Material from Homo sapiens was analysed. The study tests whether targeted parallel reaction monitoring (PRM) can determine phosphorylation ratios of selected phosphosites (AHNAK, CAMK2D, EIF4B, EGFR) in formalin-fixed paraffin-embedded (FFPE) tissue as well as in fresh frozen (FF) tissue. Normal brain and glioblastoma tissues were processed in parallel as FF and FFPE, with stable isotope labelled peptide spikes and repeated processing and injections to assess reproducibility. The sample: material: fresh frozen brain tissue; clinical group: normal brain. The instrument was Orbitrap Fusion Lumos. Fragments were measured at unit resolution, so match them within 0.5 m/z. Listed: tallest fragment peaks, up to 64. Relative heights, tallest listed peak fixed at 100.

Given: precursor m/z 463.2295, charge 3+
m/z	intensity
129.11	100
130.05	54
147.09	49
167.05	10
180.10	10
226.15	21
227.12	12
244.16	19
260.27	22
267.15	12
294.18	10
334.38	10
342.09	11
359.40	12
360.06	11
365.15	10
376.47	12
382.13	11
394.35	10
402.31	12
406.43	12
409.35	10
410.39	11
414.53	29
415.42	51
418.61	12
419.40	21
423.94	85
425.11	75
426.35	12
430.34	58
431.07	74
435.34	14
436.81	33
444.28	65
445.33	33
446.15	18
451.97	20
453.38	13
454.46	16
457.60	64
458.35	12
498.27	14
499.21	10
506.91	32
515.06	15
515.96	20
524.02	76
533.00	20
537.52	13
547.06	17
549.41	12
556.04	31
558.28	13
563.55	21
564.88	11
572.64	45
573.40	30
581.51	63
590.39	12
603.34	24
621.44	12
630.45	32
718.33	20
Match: KDHRPET[+79.9663]PSIK (confident, 99%)
Mods: phosphorylation on T7
Formula: C56H95N18O21P
Precursor mass error: +0.7 ppm
Intensity explained: 40%
Bonds covered: 5 of 10
Source protein: PH and SEC7 domain-containing protein 3 (PSD3, Q9NYI0)
Peaks accounted for: [(147.09, "y1 +K"), (260.27, "y2 +I"), (444.28, "y4 +PS"), (630.45, "y10++"), (244.16, "b2 +KD"), (564.88, "b9++"), (129.11, "y1-H2O"), (524.02, "y9-H3PO4++"), (581.51, "y10-H3PO4++"), (226.15, "b2-H2O"), (423.94, "b7-H3PO4++"), (515.96, "b9-H3PO4++"), (572.64, "y9++ or b10-H3PO4++"), (621.44, "b10++ or y10-H2O++"), (457.60, "prec-H2O+++")]